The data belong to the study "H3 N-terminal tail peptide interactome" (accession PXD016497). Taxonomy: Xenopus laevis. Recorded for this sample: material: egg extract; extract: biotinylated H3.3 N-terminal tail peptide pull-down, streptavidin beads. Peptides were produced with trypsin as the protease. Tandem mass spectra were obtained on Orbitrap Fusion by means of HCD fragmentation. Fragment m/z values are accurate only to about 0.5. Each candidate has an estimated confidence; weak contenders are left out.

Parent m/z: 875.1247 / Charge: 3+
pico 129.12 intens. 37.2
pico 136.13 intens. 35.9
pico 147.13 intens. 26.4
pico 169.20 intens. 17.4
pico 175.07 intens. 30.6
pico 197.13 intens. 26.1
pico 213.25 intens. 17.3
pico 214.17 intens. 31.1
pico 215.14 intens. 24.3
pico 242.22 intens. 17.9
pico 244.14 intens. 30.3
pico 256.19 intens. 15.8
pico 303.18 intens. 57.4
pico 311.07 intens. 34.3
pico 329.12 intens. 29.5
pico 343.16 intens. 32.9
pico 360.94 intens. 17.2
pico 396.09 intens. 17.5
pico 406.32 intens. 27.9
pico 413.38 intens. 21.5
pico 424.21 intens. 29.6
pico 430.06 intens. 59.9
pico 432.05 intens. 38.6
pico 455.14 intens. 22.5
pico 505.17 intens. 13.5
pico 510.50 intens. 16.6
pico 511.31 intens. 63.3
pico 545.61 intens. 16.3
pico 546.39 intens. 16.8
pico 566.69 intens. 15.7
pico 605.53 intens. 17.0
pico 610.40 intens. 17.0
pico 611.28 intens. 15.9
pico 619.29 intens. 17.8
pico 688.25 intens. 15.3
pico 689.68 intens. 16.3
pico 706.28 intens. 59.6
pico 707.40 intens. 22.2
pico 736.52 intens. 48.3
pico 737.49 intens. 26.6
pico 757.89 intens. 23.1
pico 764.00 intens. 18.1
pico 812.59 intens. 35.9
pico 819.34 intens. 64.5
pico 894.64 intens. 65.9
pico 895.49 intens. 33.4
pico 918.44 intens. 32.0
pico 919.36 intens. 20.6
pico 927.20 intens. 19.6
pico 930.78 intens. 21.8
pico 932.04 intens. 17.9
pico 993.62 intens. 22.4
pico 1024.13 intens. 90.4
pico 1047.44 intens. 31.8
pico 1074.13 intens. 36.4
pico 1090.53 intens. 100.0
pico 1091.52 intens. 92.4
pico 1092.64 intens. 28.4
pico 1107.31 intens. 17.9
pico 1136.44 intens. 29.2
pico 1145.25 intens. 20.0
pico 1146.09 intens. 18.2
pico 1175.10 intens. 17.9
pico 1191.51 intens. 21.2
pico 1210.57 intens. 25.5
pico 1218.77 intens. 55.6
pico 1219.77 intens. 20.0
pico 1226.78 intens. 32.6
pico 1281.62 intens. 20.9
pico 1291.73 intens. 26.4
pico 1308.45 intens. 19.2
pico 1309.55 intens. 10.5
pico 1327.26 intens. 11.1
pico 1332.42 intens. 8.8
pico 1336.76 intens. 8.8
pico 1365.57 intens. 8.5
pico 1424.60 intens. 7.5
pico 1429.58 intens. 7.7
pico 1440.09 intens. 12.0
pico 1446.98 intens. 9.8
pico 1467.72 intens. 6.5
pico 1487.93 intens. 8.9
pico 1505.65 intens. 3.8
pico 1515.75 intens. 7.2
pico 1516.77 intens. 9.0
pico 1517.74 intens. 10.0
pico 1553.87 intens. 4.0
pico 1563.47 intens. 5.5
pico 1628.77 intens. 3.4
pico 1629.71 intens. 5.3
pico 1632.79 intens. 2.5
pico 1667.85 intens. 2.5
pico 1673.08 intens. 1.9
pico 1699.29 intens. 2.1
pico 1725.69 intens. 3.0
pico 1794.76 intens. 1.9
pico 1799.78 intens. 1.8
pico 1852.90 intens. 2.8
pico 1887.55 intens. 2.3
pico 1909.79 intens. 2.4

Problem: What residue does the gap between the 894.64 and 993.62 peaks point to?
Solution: A gap of 98.98 fits valine (V), residue mass 99.07.

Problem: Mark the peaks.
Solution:
m/z 1090.53: y11
m/z 894.64: y9
m/z 511.31: y5
m/z 736.52: y7
m/z 129.12: y1-H2O
m/z 311.07: b3-H2O
m/z 895.49: y9 isotope
m/z 343.16: y3
m/z 214.17: a2
m/z 424.21: b4-H2O
m/z 329.12: b3
m/z 737.49: y7 isotope
m/z 147.13: y1
m/z 993.62: y10
m/z 1191.51: y12 or y25++
m/z 242.22: b2
m/z 610.40: b6
m/z 256.19: y5++
m/z 1515.75: b16-H2O
m/z 1553.87: y16
m/z 1667.85: y17
m/z 1909.79: y20-NH3
m/z 1799.78: b19-NH3

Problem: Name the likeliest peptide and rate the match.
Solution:
- QISIPASTSANSSTSTPVSAPQPAPVK (0.98)